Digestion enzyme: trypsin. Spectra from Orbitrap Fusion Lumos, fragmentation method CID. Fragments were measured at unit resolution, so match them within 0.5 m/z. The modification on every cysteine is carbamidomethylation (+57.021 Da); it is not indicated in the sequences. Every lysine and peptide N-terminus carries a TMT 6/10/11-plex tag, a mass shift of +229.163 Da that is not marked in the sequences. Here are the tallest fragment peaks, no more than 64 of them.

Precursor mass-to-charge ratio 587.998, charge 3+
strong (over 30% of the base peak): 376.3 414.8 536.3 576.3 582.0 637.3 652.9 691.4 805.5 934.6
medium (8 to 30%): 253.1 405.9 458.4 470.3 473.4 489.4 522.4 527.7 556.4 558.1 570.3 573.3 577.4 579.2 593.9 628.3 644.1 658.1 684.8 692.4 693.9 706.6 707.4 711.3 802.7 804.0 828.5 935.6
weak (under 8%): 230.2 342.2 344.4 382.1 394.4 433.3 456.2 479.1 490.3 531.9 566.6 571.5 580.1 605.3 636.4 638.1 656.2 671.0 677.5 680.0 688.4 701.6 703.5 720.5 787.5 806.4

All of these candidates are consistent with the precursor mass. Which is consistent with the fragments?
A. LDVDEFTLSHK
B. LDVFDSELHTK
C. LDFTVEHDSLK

Chosen: C (LDFTVEHDSLK). b and y ions that find a matching peak: 4 for A, 4 for B and 18 for C.

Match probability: 99%
Assigned peaks: 376.3 -> y_1 +K | 489.4 -> y_2 +L | 576.3 -> y_3 +S | 691.4 -> y_4 +D | 828.5 -> y_5 +H | 414.8 -> y_5^2 | 579.2 -> y_8^2 +TVE | 652.9 -> y_9^2 +F | 458.4 -> b_2 +LD | 605.3 -> b_3 +F | 805.5 -> b_5 +TV | 934.6 -> b_6 +E | 536.3 -> b_7^2 +H | 593.9 -> b_8^2 +D | 637.3 -> b_9^2 +S | 693.9 -> b_10^2 +L | 405.9 -> y_5-18^2 | 470.3 -> y_6-18^2 | 688.4 -> b_4-18 | 787.5 -> b_5-18 | 394.4 -> b_5-18^2 | 628.3 -> b_9-18^2 | 684.8 -> b_10-18^2 | 582.0 -> parent-18^3 | 490.3 -> y_2 M+1 | 692.4 -> y_4 M+1 | 806.4 -> b_5 M+1 | 935.6 -> b_6 M+1